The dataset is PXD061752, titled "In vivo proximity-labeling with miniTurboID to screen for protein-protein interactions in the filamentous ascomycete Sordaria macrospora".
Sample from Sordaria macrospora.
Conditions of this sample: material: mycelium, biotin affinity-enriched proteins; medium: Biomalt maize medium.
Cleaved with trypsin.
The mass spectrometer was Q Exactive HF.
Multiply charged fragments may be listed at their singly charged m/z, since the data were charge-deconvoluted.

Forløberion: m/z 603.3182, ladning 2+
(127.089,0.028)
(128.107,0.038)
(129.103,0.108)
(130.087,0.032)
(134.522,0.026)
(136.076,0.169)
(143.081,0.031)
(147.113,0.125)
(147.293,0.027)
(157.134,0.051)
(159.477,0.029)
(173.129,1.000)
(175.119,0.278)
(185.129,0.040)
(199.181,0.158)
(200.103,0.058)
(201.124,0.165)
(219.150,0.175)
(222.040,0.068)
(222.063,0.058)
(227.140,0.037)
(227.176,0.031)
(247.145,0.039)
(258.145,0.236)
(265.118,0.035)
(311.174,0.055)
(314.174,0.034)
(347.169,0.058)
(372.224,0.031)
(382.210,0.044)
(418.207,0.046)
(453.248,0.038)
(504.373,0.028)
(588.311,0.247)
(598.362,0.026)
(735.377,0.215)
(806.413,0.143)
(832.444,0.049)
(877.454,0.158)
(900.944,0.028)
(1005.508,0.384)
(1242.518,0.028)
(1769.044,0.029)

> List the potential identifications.
SIGAAAFGLAGDR
Chance of being right: 0.99
Close rivals: none found

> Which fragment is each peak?
internal-AA = 143.081, internal-LA-28 = 157.134, a2 = 173.129, y1 = 175.119, internal-LA = 185.129, internal-GAA = 200.103, b2 = 201.124, b3 = 258.145, b4-18 = 311.174, y3 = 347.169, b5-18 = 382.210, y4 = 418.207, b6-18 = 453.248, y6 = 588.311, y7 = 735.377, y8 = 806.413, y9 = 877.454, y11 = 1005.508

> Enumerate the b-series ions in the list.
b2 and b3.